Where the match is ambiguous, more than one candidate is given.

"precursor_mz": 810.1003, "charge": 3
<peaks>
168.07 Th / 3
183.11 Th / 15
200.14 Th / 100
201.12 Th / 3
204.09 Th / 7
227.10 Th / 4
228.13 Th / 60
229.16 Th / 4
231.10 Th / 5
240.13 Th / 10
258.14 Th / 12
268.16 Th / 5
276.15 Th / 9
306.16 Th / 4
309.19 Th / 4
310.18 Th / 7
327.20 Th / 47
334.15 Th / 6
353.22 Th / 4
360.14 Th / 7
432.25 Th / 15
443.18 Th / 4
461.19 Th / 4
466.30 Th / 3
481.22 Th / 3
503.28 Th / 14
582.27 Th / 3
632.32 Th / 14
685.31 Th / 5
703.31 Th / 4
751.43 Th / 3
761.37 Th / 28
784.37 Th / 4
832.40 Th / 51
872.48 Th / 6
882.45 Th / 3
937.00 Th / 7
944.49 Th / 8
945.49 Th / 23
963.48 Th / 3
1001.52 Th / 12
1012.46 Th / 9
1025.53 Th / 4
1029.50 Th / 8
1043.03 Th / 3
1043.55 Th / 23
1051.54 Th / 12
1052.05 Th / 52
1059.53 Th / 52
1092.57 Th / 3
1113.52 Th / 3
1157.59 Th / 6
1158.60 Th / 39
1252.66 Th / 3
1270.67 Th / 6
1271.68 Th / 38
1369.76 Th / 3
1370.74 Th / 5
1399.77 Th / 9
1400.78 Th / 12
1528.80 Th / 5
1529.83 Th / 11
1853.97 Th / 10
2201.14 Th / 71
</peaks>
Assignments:
276.15	y2 +EK
432.25	y4 +GV
503.28	y5 +A
632.32	y6 +E
761.37	y7 +E
832.40	y8 +A
945.49	y9 +L
1059.53	y10 +N
1158.60	y11 +V
1271.68	y12 +L
1399.77	y13 +K
1528.80	y14 +E
1051.54	y19^2+
2201.14	y20 +V
228.13	b2 +NL
327.20	b3 +V
1029.50	b9
1157.59	b10 +K
1270.67	b11 +L
1369.76	b12 +V
258.14	y2-H2O
1853.97	y17-H2O
1043.03	y19-NH3^2+
1092.57	y20-NH3^2+
309.19	b3-H2O
310.18	b3-NH3
882.45	b8-H2O
1252.66	b11-H2O
200.14	a2
1001.52	a9
183.11	int VT-H2O
201.12	int VT
231.10	int TE
360.14	int TEE
461.19	int TEET
Peptide matches:
* NLVTEETLEKLVNLAEEAGVEK, probability 99%
Modifications: none
Chemical formula: C105H178N26O39
Matched intensity: 77%
Cleavages seen: 14 of 21
Species: Sordaria macrospora

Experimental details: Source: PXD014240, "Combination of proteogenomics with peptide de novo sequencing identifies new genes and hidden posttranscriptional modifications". The origin of the sample is Sordaria macrospora. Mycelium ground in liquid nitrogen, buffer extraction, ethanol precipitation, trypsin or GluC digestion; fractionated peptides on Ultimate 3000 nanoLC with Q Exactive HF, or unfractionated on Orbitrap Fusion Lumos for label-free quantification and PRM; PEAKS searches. Sample details: strain: R19027 (wild type); genotype: wild type; genome: PRJNA391581; material: mycelium; time: 7 days; medium: BMM liquid medium; method: trypsin digestion, pH 8. Proteins were digested with trypsin.